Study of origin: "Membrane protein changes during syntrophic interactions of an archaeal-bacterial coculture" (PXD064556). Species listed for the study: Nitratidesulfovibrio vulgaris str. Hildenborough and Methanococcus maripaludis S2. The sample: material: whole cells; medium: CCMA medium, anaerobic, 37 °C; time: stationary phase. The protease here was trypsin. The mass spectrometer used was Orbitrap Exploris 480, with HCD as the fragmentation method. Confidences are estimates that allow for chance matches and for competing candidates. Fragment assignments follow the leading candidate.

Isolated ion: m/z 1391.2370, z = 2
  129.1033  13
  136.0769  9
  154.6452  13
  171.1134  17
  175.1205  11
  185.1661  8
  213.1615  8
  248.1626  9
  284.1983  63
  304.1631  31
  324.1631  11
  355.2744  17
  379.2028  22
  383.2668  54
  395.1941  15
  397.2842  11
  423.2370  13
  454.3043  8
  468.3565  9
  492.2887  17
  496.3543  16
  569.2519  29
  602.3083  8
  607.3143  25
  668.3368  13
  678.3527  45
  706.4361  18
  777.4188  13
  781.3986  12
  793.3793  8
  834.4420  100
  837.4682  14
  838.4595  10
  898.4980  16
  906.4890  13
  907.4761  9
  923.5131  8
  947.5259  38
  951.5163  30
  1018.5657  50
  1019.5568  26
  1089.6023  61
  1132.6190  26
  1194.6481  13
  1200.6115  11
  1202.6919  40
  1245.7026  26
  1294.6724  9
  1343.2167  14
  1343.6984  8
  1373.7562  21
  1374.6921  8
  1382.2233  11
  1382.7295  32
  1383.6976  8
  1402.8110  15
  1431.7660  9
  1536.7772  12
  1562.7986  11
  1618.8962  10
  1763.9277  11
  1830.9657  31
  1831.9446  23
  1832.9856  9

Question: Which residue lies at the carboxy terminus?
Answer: K, lysine.

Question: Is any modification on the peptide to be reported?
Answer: Yes, oxidation on M8.

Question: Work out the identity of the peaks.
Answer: y2 +TK 248.16, y3 +M 379.20, y4 +L 492.29, y5 +D 607.31, y6 +A 678.35, y7 +V 777.42, y8 +G 834.44, y9 +I 947.53, y10 +A 1018.57, y11 +A 1089.60, y12 +I 1202.69, y14 +SI 1402.81, y16 +TD 1618.90, y18 +PD 1830.97, b2 +AV 171.11, b3 +L 284.20, b4 +V 383.27, b5 +L 496.35, b8 +GHM[Oxidation] 837.47, b9 +N 951.52, b17 1763.93, y1-H2O 129.10, y18-NH3 2+ 907.48, b15-H2O 2+ 781.40, a4 355.27, a5 468.36, a9 923.51, precursor-H2O 2+ 1382.22, precursor-NH3 2+ 1382.73, int. VL-CO 185.17, int. VL 213.16

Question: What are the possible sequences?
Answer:
#1 AVLVLGHM[Oxidation]NPDTDSIIAAIGVADLMTK | 99%

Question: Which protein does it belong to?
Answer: inorganic diphosphatase (ppaC, Q72BJ9, Nitratidesulfovibrio vulgaris), residues 2 to 28.

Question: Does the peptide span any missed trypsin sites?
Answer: No missed sites.

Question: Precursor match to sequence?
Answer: Theory gives m/z 1391.2299; the error is then +5.1 ppm.